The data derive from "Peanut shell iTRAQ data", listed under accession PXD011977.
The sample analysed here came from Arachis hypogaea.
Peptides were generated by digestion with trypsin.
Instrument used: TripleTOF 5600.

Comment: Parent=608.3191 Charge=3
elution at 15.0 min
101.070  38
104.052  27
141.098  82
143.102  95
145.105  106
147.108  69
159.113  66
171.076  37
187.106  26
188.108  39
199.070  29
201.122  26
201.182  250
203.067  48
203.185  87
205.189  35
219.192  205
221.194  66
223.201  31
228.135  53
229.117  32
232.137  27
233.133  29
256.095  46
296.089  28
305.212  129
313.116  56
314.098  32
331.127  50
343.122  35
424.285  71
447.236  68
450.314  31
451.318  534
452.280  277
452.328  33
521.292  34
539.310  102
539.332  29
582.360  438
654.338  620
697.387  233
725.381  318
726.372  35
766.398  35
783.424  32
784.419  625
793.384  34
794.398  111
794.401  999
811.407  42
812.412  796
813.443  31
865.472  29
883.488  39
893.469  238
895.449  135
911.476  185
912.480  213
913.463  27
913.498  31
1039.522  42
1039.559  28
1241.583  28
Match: (itraq8)-FSDASVQSDMK(itraq8)
Chance of being right: 0.99
Mods: an iTRAQ 8-plex tag on the N-terminus and an iTRAQ 8-plex tag on K11
Formula: C64[13C]14H127N19[15N]2O26S
Calculated monoisotopic mass: 1821.9392 Da
Backbone bonds with an ion: 10 of 10
Protein's organism: Arachis hypogaea
Measured neutral mass: 1821.935 Da
Fragment annotation:
812.412 b5
784.419 y4
654.338 b3
451.318 y1
582.360 y2
725.381 b4
452.280 b1
893.469 b6-H2O
697.387 y3
912.480 y5
911.476 b6
895.449 y5-NH3
305.212 cleaved tag
794.398 b5-H2O
539.310 b2
424.285 a1
159.113 SV-CO internal
313.116 QSD-H2O internal
228.135 VQ internal
331.127 QSD internal
203.067 SD internal
1039.522 b7
883.488 a6
101.070 imm. Q
766.398 y4-H2O
521.292 b2-H2O
1241.583 b9
104.052 imm. M
187.106 SV internal